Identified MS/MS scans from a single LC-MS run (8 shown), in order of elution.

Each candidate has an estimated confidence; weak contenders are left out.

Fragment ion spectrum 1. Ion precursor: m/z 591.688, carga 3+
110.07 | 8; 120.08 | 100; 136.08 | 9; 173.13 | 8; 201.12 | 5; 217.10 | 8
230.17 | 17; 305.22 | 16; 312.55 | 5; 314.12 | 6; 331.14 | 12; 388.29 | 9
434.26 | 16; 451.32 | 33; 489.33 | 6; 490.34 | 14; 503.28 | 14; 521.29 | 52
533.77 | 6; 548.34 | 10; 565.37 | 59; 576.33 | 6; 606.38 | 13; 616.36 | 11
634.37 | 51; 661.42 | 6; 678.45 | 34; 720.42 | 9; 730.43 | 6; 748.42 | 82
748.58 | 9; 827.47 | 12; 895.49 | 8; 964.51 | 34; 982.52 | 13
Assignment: (+304.21)-ESINFSILNK(+304.21)
Confidence: almost certain, 99%
Mods: a TMTpro tag on the N-terminus and a TMTpro tag on K10
Matched peaks:
110.07 | 8 (?); 120.08 | 100 (Imm-F); 136.08 | 9 (?); 173.13 | 8 (internal-SI-CO); 201.12 | 5 (internal-SI); 217.10 | 8 (?)
230.17 | 17 (?); 305.22 | 16 (tag ion); 312.55 | 5 (?); 314.12 | 6 (?); 331.14 | 12 (?); 388.29 | 9 (?)
434.26 | 16 (b1); 451.32 | 33 (y1); 489.33 | 6 (?); 490.34 | 14 (?); 503.28 | 14 (b2-H2O); 521.29 | 52 (b2)
533.77 | 6 (?); 548.34 | 10 (y2-NH3); 565.37 | 59 (y2); 576.33 | 6 (?); 606.38 | 13 (a3); 616.36 | 11 (b3-H2O)
634.37 | 51 (b3); 661.42 | 6 (y3-NH3); 678.45 | 34 (y3); 720.42 | 9 (a4); 730.43 | 6 (?); 748.42 | 82 (b4)
748.58 | 9 (?); 827.47 | 12 (?); 895.49 | 8 (b5); 964.51 | 34 (b6-H2O); 982.52 | 13 (b6)

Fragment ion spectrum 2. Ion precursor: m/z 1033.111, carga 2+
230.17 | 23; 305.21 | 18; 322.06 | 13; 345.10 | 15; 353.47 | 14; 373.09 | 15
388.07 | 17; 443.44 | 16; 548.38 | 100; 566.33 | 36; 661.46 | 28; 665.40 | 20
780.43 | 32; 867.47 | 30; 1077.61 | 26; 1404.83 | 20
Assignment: (+304.21)-NFVDSPIIVDIPK(+304.21)
Confidence: highly likely, 90%
Mods: a TMTpro tag on the N-terminus and a TMTpro tag on K13
Matched peaks:
230.17 | 23 (?); 305.21 | 18 (tag ion); 322.06 | 13 (?); 345.10 | 15 (?); 353.47 | 14 (?); 373.09 | 15 (?)
388.07 | 17 (?); 443.44 | 16 (?); 548.38 | 100 (y2); 566.33 | 36 (b2); 661.46 | 28 (y3); 665.40 | 20 (b3)
780.43 | 32 (b4); 867.47 | 30 (b5); 1077.61 | 26 (b7); 1404.83 | 20 (?)

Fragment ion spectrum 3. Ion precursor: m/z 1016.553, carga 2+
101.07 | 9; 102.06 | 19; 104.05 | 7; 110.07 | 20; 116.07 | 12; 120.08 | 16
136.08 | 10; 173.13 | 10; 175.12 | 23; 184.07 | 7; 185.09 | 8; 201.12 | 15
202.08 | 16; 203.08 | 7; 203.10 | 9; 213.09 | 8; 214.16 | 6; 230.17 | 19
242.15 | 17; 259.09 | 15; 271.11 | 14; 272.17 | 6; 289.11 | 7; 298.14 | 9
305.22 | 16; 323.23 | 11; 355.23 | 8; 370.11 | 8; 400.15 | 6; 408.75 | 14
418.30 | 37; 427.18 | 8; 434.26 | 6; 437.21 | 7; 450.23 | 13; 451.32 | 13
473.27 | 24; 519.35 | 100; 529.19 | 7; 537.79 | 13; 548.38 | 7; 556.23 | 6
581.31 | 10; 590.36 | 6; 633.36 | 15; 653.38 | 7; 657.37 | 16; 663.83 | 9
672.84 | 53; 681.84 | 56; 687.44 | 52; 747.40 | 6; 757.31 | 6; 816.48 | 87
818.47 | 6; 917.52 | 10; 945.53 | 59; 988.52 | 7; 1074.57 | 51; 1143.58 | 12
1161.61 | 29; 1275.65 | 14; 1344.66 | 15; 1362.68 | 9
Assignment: (+304.21)-LTPAEEESNSLQLLSP
Confidence: highly likely, 90%
Mods: a TMTpro tag on the N-terminus
Matched peaks:
101.07 | 9 (Imm-Q); 102.06 | 19 (Imm-E); 104.05 | 7 (?); 110.07 | 20 (?); 116.07 | 12 (y1); 120.08 | 16 (?)
136.08 | 10 (?); 173.13 | 10 (internal-SL-CO); 175.12 | 23 (?); 184.07 | 7 (internal-SN-H2O); 185.09 | 8 (y2-H2O); 201.12 | 15 (internal-SL)
202.08 | 16 (internal-SN); 203.08 | 7 (?); 203.10 | 9 (y2); 213.09 | 8 (?); 214.16 | 6 (internal-LQ-CO); 230.17 | 19 (?)
242.15 | 17 (internal-LQ); 259.09 | 15 (internal-EE); 271.11 | 14 (internal-SNS-H2O); 272.17 | 6 (?); 289.11 | 7 (internal-SNS); 298.14 | 9 (internal-PAE)
305.22 | 16 (tag ion); 323.23 | 11 (?); 355.23 | 8 (?); 370.11 | 8 (?); 400.15 | 6 (?); 408.75 | 14 (?)
418.30 | 37 (b1); 427.18 | 8 (internal-PAEE); 434.26 | 6 (?); 437.21 | 7 (?); 450.23 | 13 (?); 451.32 | 13 (?)
473.27 | 24 (?); 519.35 | 100 (b2); 529.19 | 7 (?); 537.79 | 13 (?); 548.38 | 7 (?); 556.23 | 6 (internal-PAEEE)
581.31 | 10 (?); 590.36 | 6 (?); 633.36 | 15 (?); 653.38 | 7 (y6-NH3); 657.37 | 16 (?); 663.83 | 9 (?)
672.84 | 53 (?); 681.84 | 56 (?); 687.44 | 52 (b4); 747.40 | 6 (?); 757.31 | 6 (?); 816.48 | 87 (b5)
818.47 | 6 (?); 917.52 | 10 (?); 945.53 | 59 (b6); 988.52 | 7 (?); 1074.57 | 51 (b7); 1143.58 | 12 (b8-H2O)
1161.61 | 29 (b8); 1275.65 | 14 (b9); 1344.66 | 15 (b10-H2O); 1362.68 | 9 (b10)

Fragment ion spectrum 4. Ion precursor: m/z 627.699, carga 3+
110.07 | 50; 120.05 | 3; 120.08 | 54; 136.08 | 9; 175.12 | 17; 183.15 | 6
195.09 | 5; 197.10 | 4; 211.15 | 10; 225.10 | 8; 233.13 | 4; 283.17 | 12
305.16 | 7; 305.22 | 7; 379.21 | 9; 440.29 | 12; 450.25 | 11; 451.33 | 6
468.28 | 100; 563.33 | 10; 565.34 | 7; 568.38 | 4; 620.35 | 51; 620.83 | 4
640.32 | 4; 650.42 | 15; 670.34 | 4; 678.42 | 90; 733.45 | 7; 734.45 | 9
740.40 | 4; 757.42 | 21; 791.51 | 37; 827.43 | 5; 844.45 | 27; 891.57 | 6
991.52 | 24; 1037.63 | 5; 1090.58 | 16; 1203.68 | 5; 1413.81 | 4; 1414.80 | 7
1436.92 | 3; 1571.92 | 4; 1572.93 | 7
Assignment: (+304.21)-YPLIVFSHGLGAFR
Confidence: almost certain, 99%
Mods: a TMTpro tag on the N-terminus
Matched peaks:
110.07 | 50 (Imm-H); 120.05 | 3 (?); 120.08 | 54 (Imm-F); 136.08 | 9 (Imm-Y); 175.12 | 17 (y1); 183.15 | 6 (internal-PL-CO)
195.09 | 5 (internal-HG); 197.10 | 4 (internal-SH-CO); 211.15 | 10 (internal-PL); 225.10 | 8 (internal-SH); 233.13 | 4 (?); 283.17 | 12 (?)
305.16 | 7 (y2-NH3); 305.22 | 7 (tag ion); 379.21 | 9 (y7^2); 440.29 | 12 (a1); 450.25 | 11 (y4); 451.33 | 6 (?)
468.28 | 100 (b1); 563.33 | 10 (y5); 565.34 | 7 (b2); 568.38 | 4 (?); 620.35 | 51 (y6); 620.83 | 4 (?)
640.32 | 4 (?); 650.42 | 15 (a3); 670.34 | 4 (?); 678.42 | 90 (b3); 733.45 | 7 (?); 734.45 | 9 (?)
740.40 | 4 (y7-NH3); 757.42 | 21 (y7); 791.51 | 37 (b4); 827.43 | 5 (y8-NH3); 844.45 | 27 (y8); 891.57 | 6 (?)
991.52 | 24 (y9); 1037.63 | 5 (b6); 1090.58 | 16 (y10); 1203.68 | 5 (y11); 1413.81 | 4 (y13); 1414.80 | 7 (y13+i)
1436.92 | 3 (?); 1571.92 | 4 (?); 1572.93 | 7 (?)

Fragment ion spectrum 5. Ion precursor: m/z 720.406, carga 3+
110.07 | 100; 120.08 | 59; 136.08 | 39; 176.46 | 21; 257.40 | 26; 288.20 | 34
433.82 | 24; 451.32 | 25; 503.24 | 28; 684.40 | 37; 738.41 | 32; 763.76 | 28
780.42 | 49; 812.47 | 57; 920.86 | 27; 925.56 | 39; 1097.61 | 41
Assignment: (+304.21)-AFEQFLGHLQAVPELR
Confidence: highly likely, 90%
Mods: a TMTpro tag on the N-terminus
Matched peaks:
110.07 | 100 (Imm-H); 120.08 | 59 (Imm-F); 136.08 | 39 (?); 176.46 | 21 (?); 257.40 | 26 (?); 288.20 | 34 (y2)
433.82 | 24 (?); 451.32 | 25 (?); 503.24 | 28 (?); 684.40 | 37 (y6); 738.41 | 32 (b10^2); 763.76 | 28 (?)
780.42 | 49 (b4); 812.47 | 57 (y7); 920.86 | 27 (?); 925.56 | 39 (y8); 1097.61 | 41 (b7)

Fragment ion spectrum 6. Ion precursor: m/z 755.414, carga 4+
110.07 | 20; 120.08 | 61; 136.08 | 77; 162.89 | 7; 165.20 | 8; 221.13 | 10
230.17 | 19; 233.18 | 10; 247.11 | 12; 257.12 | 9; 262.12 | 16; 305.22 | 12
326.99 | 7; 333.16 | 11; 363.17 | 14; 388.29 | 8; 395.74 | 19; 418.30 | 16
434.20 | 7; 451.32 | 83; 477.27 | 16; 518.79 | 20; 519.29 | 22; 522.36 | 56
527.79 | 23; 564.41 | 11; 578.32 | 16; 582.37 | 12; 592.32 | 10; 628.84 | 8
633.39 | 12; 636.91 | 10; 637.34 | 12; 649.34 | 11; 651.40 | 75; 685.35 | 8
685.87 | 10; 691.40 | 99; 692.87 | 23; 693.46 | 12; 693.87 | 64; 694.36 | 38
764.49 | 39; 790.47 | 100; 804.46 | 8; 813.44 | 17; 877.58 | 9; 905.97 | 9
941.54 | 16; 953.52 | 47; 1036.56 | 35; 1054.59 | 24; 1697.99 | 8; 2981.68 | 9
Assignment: (+304.21)-LESGHLPSMQQLVQILDNEMK(+304.21)
Confidence: highly likely, 90%
Mods: a TMTpro tag on the N-terminus and a TMTpro tag on K21
Matched peaks:
110.07 | 20 (Imm-H); 120.08 | 61 (?); 136.08 | 77 (?); 162.89 | 7 (?); 165.20 | 8 (?); 221.13 | 10 (?)
230.17 | 19 (?); 233.18 | 10 (?); 247.11 | 12 (?); 257.12 | 9 (?); 262.12 | 16 (?); 305.22 | 12 (tag ion)
326.99 | 7 (?); 333.16 | 11 (?); 363.17 | 14 (?); 388.29 | 8 (?); 395.74 | 19 (?); 418.30 | 16 (b1)
434.20 | 7 (?); 451.32 | 83 (y1); 477.27 | 16 (?); 518.79 | 20 (?); 519.29 | 22 (?); 522.36 | 56 (?)
527.79 | 23 (?); 564.41 | 11 (?); 578.32 | 16 (?); 582.37 | 12 (y2); 592.32 | 10 (?); 628.84 | 8 (b9^2)
633.39 | 12 (?); 636.91 | 10 (?); 637.34 | 12 (?); 649.34 | 11 (?); 651.40 | 75 (?); 685.35 | 8 (?)
685.87 | 10 (?); 691.40 | 99 (b4); 692.87 | 23 (b10^2); 693.46 | 12 (?); 693.87 | 64 (?); 694.36 | 38 (?)
764.49 | 39 (?); 790.47 | 100 (?); 804.46 | 8 (?); 813.44 | 17 (b12^2); 877.58 | 9 (?); 905.97 | 9 (?)
941.54 | 16 (b6); 953.52 | 47 (?); 1036.56 | 35 (?); 1054.59 | 24 (?); 1697.99 | 8 (?); 2981.68 | 9 (?)

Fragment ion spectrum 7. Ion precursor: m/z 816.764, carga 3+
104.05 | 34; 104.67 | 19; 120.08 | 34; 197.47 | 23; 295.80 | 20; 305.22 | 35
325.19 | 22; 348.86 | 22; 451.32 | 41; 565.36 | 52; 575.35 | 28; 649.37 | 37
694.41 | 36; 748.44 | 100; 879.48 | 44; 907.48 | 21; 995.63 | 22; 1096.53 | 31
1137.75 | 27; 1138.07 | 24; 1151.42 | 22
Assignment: (+304.21)-IC(+57.02)AVMGC(+57.02)IMTEALENK(+304.21)
Confidence: highly likely, 90%
Mods: a TMTpro tag on the N-terminus, carbamidomethylation on C2, carbamidomethylation on C7 and a TMTpro tag on K16
Matched peaks:
104.05 | 34 (Imm-M); 104.67 | 19 (?); 120.08 | 34 (?); 197.47 | 23 (?); 295.80 | 20 (?); 305.22 | 35 (tag ion)
325.19 | 22 (?); 348.86 | 22 (?); 451.32 | 41 (y1); 565.36 | 52 (y2); 575.35 | 28 (?); 649.37 | 37 (b3)
694.41 | 36 (y3); 748.44 | 100 (b4); 879.48 | 44 (b5); 907.48 | 21 (?); 995.63 | 22 (?); 1096.53 | 31 (b7)
1137.75 | 27 (?); 1138.07 | 24 (?); 1151.42 | 22 (?)

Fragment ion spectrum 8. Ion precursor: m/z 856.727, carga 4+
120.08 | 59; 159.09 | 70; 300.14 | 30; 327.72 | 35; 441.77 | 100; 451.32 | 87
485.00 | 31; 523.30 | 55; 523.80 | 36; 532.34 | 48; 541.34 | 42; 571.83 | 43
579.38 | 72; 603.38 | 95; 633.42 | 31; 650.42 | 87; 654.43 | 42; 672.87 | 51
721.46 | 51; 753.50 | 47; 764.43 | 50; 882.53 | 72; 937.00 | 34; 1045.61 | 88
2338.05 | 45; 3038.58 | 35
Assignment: (+304.21)-HVLVEYPMALSFAAAQELWELAAQK(+304.21)
Confidence: highly likely, 90%
Mods: a TMTpro tag on the N-terminus and a TMTpro tag on K25
Matched peaks:
120.08 | 59 (Imm-F); 159.09 | 70 (Imm-W); 300.14 | 30 (internal-PMA); 327.72 | 35 (b3^2); 441.77 | 100 (b5^2); 451.32 | 87 (y1)
485.00 | 31 (?); 523.30 | 55 (b6^2); 523.80 | 36 (?); 532.34 | 48 (?); 541.34 | 42 (b2); 571.83 | 43 (b7^2)
579.38 | 72 (y2); 603.38 | 95 (?); 633.42 | 31 (?); 650.42 | 87 (y3); 654.43 | 42 (b3); 672.87 | 51 (b9^2)
721.46 | 51 (y4); 753.50 | 47 (b4); 764.43 | 50 (?); 882.53 | 72 (b5); 937.00 | 34 (?); 1045.61 | 88 (b6)
2338.05 | 45 (?); 3038.58 | 35 (?)

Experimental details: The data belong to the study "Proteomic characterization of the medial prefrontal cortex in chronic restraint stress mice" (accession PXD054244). The specimen is from Mus musculus. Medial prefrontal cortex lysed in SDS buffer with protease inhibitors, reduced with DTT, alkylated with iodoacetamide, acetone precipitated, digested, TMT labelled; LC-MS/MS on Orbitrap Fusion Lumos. Sample details: material: medial prefrontal cortex. The proteins underwent trypsin digestion. Note that the instrument was Orbitrap Fusion Lumos.